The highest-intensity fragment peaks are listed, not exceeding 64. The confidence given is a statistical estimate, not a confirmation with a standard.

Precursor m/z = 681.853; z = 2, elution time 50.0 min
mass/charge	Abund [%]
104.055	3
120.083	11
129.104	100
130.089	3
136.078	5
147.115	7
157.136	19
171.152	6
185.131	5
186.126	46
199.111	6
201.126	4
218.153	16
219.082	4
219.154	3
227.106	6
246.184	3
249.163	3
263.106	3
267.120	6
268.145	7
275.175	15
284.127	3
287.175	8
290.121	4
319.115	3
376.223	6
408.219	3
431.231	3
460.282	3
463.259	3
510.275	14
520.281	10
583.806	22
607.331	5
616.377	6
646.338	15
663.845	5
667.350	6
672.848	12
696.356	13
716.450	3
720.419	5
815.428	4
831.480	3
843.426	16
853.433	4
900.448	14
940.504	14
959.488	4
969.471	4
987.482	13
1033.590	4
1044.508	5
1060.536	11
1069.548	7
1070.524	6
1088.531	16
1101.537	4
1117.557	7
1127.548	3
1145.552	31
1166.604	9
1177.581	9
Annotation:
y2 +KA 218.153
y3 +G 275.175
y4 +T 376.223
y5 +S 463.259
y6 +G 520.281
y7 +F 667.350
y8 +W 853.433
b2 +[-17.0265]-QR 268.145
b4 +IE 510.275
b5 +W 696.356
b6 +F 843.426
b7 +G 900.448
b8 +S 987.482
b9 +T 1088.531
b10 +G 1145.552
y2-NH3 201.126
b8-H2O 969.471
b9-H2O 1070.524
b10-H2O 1127.548
a6 815.428
a8 959.488
a9 1060.536
a10 1117.557
p-H2O^2 672.848
int(TGK) 287.175
imm F 120.083
Possible sequences:
1. [-17.0265]-QRIEWFGSTGKA | 99%
Monoisotopic mass: 1361.6728 Da
Explained intensity: 42%
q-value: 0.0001
Species: Carnobacterium divergens
Precursor neutral mass: 1361.691 Da

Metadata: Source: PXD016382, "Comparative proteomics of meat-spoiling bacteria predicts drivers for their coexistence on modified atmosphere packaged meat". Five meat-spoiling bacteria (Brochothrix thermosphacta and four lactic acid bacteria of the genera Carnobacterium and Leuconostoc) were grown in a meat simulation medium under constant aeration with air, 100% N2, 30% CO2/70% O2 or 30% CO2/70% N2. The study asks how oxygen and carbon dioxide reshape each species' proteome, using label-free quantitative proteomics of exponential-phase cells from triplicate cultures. Recorded for this sample: material: bacterial cells; medium: meat simulation medium; time: exponential growth phase. Enzymatic digestion was performed using trypsin. Fragmentation was carried out by HCD, with Q Exactive HF-X as the instrument.